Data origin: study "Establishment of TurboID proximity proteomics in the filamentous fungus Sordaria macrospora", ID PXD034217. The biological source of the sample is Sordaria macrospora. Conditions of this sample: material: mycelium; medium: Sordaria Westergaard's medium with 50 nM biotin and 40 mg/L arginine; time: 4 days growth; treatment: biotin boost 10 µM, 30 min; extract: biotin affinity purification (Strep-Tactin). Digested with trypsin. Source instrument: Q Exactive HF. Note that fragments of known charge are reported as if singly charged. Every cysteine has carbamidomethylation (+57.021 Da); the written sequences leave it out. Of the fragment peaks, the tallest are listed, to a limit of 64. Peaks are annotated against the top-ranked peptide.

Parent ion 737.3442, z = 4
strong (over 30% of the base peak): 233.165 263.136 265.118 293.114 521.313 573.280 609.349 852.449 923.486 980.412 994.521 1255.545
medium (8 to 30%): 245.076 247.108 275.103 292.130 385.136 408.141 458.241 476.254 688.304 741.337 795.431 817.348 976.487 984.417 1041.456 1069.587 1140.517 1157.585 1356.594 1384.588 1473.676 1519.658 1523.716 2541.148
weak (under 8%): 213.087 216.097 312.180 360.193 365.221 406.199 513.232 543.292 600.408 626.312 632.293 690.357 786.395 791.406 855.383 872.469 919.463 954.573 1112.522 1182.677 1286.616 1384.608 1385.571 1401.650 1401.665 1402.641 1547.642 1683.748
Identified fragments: 312.18 [y2 +HR] | 609.35 [y5 +SPL] | 795.43 [y6 +W] | 852.45 [y7 +G] | 923.49 [y8 +A] | 994.52 [y9 +A] | 1157.59 [y10 +Y] | 1286.62 [y11 +E] | 1401.65 [y12 +D] | 2541.15 [y23] | 293.11 [b2 +EY] | 406.20 [b3 +I] | 1384.61 [y12-NH3] | 275.10 [b2-H2O] | 265.12 [a2] | 1473.68 [precursor(2+)] | 213.09 [int PD] | 245.08 [int DE] | 385.14 [int PDGD] | 408.14 [int DEY] | 513.23 [int PDGDK] | 626.31 [int PDGDKL] | 1402.64 [y12 M+1]
Putative peptide: EYIPDGDKLDNEGVDEYAAGWSPLHR (highly likely, 90%)
Theoretical neutral mass: 2945.3468 Da
Error: +0.3 ppm
Explained intensity: 52%
Backbone bonds with an ion: 11 of 25
Precursor neutral mass: 2945.348 Da